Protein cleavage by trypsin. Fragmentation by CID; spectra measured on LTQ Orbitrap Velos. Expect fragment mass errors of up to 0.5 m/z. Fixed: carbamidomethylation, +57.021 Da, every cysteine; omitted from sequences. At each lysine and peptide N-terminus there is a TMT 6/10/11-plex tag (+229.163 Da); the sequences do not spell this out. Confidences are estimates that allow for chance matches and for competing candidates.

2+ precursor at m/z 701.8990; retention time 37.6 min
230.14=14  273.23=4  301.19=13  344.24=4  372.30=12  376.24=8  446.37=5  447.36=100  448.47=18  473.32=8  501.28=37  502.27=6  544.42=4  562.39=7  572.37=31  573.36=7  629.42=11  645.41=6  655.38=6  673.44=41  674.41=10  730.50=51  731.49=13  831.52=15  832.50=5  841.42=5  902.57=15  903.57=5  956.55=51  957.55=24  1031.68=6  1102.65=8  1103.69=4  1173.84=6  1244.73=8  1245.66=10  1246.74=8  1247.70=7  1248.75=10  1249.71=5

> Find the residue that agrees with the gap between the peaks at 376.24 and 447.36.
Observed 71.12, residue mass 71.04, matched to alanine (A).

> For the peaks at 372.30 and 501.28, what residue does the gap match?
Difference 128.98, in line with glutamate (E) (residue mass 129.04).

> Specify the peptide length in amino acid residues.
Residue count: 10.

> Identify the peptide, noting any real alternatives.
AAEATPADAK
Match confidence: high, 99%
Other candidates: none

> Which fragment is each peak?
447.36,y2
956.55,b8
730.50,y5
673.44,b5
501.28,b3
572.37,b4
957.55,b8+i
448.47,y2+i
831.52,y6
902.57,y7
731.49,y5+i
301.19,b1
372.30,b2
674.41,b5+i
376.24,y1
473.32,a3
1102.65,y9
573.36,b4+i
562.39,y3
1031.68,y8
502.27,b3+i
645.41,a5
655.38,b5-18
832.50,y6+i
903.57,y7+i
841.42,b7
1103.69,y9+i
344.24,a2
273.23,a1

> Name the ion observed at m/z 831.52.
You are looking at y6 at m/z 831.52, which corresponds to the last 6 residues (TPADAK), charge 1+.